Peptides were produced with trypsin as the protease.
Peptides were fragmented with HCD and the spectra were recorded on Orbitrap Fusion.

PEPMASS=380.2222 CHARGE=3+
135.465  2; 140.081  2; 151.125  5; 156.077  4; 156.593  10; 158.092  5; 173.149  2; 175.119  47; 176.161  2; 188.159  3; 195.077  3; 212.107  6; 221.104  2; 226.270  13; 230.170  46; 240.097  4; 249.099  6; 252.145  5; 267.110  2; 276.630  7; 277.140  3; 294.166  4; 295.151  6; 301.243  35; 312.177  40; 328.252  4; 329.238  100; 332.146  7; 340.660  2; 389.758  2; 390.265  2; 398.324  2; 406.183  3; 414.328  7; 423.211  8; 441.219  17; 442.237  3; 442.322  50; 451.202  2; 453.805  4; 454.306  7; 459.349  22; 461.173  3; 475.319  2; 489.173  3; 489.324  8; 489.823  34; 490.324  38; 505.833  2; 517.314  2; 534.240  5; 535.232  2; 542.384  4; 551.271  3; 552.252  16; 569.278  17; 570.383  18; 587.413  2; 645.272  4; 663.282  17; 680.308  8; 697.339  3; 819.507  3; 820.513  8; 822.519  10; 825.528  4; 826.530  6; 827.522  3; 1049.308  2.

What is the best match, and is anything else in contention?
* (tmt)-VLQQEHR - 99%

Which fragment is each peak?
m/z 156.593: y2++
m/z 158.092: y1-NH3
m/z 175.119: y1
m/z 212.107: y3-H2O++
m/z 230.170: cleaved tag
m/z 249.099: internal-EH-H2O
m/z 267.110: internal-EH
m/z 276.630: y4-NH3++
m/z 294.166: y2-H2O
m/z 295.151: y2-NH3
m/z 301.243: a1
m/z 312.177: y2
m/z 329.238: b1
m/z 340.660: y5-NH3++
m/z 414.328: a2
m/z 423.211: y3-H2O
m/z 441.219: y3
m/z 442.322: b2
m/z 542.384: a3
m/z 551.271: y4-H2O
m/z 552.252: y4-NH3
m/z 569.278: y4
m/z 570.383: b3
m/z 680.308: y5-NH3
m/z 697.339: y5

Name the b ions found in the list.
b1, b2 and b3.